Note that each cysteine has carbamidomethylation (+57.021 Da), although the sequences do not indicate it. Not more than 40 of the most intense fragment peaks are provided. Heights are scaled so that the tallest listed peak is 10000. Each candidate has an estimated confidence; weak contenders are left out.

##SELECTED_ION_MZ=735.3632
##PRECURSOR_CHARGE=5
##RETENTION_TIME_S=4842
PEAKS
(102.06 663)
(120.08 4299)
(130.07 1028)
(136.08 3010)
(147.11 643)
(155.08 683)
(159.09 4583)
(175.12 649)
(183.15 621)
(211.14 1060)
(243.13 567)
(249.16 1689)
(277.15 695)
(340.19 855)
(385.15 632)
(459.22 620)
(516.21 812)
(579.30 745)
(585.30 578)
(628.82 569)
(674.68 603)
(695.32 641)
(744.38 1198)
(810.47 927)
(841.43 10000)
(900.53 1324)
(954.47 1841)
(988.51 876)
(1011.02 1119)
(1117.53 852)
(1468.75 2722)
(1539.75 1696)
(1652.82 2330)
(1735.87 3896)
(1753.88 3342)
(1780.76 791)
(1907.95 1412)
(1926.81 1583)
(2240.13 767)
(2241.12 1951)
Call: DREDKPPPAHIGPELTPGIYGWEEFPPEELEK
Chance of being right: 90%
Close rivals: n/a
PTMs: none | Elemental formula: C168H246N40O53 | Backbone bonds with an ion: 13 of 31 | Protein's organism: Drosophila melanogaster | Observed mass: 3671.780 Da | Stretches of unproven order: D1-D4, K5-I11, G12-E14, P17-G18, Y20-G21, W22-E23, P27-E31
Ions assigned: 841.43 = y7; 159.09 = imm. W; 120.08 = imm. F; 1735.87 = b16-18; 1753.88 = b16; 136.08 = imm. Y; 1652.82 = b15; 2241.12 = b21; 954.47 = b18^2+; 1539.75 = b14; 249.16 = int(IY-28); 1907.95 = b18; 744.38 = y6; 1011.02 = b19^2+; 988.51 = y8; 1117.53 = y9; 516.21 = b4; 277.15 = int(IY); 155.08 = int(GP); 102.06 = imm. E; 147.11 = y1; 695.32 = int(PPEELE); 459.22 = b8-18^2+; 585.30 = b16^3+; 628.82 = b11^2+; 243.13 = int(EL)

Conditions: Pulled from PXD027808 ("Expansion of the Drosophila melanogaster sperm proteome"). In terms of species, the sample is from Drosophila melanogaster. The protein sample was treated with trypsin for digestion. MS/MS acquired on Q Exactive.